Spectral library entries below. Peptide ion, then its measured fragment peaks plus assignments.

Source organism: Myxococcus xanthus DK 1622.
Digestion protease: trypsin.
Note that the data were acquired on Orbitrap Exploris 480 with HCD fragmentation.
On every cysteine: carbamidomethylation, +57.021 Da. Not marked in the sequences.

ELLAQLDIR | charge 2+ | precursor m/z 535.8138
254.16 / 9
261.16 / 6
276.17 / 12
281.05 / 16
288.20 / 58 y2
299.06 / 12
311.17 / 12
338.21 / 29 b3-H2O
356.22 / 9 b3
403.23 / 14 y3
409.25 / 7 b4-H2O
415.04 / 7
435.20 / 7
440.25 / 7
457.28 / 43
494.25 / 8
506.24 / 17
516.31 / 28 y4
558.30 / 13
577.28 / 19
614.37 / 6
622.88 / 50
627.35 / 8
644.37 / 59 y5
684.40 / 8
696.41 / 87
698.38 / 6 y6-NH3
706.32 / 14
715.41 / 100 y6
752.95 / 11
753.46 / 12
788.49 / 9
828.49 / 63 y7
836.48 / 9
844.48 / 8
890.45 / 6
907.55 / 14
935.55 / 37
987.49 / 68
991.60 / 10
Estimated probability: 99%

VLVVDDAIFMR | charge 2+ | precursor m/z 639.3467
258.11 / 4
267.21 / 6
298.21 / 2
300.15 / 1 internal DAI
306.16 / 4 y2
312.23 / 27 b3
314.17 / 3 internal VVD
344.18 / 1
353.18 / 2
361.20 / 3
371.19 / 2
383.30 / 1
395.20 / 3
401.17 / 2 internal VDDA
415.18 / 1 internal DDAI
436.20 / 2 y3-NH3
453.23 / 12 y3
466.24 / 7
467.25 / 2
472.24 / 3
500.23 / 2
514.25 / 2
526.32 / 1 b5
566.31 / 8 y4
576.26 / 3
579.32 / 11
585.32 / 2
613.32 / 2
623.34 / 2 b6-H2O
637.35 / 22 y5
692.41 / 10
752.38 / 25 y6
803.41 / 1
805.49 / 8
867.40 / 76 y7
933.56 / 5
966.47 / 100 y8
1062.59 / 15
1065.54 / 91 y9
1178.62 / 7 y10
Estimated probability: 99%

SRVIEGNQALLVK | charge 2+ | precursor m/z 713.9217
286.14 / 13
359.27 / 27 y3
387.22 / 8
414.27 / 9
442.73 / 43 b8++
451.23 / 10
464.26 / 12
469.74 / 11 b9-NH3++
471.26 / 8
478.25 / 100 b9++
520.80 / 13
526.28 / 16 b10-NH3++
534.79 / 50 b10++
543.27 / 20
585.34 / 19 b5
591.33 / 22 b11++
600.29 / 10
608.79 / 10
656.84 / 11
657.33 / 8
695.37 / 8
696.38 / 10
705.91 / 10
756.40 / 8 b7
801.97 / 17
842.52 / 8 y8
856.45 / 8
884.46 / 11 b8
927.51 / 8 a9
955.49 / 67 b9
971.56 / 11 y9
1027.51 / 9
1040.59 / 13 a10
1068.58 / 98 b10
1084.62 / 8 y10
1153.67 / 17 a11
1181.66 / 91 b11
1199.58 / 12
1252.74 / 16 a12
1280.73 / 55 b12
Estimated probability: 99%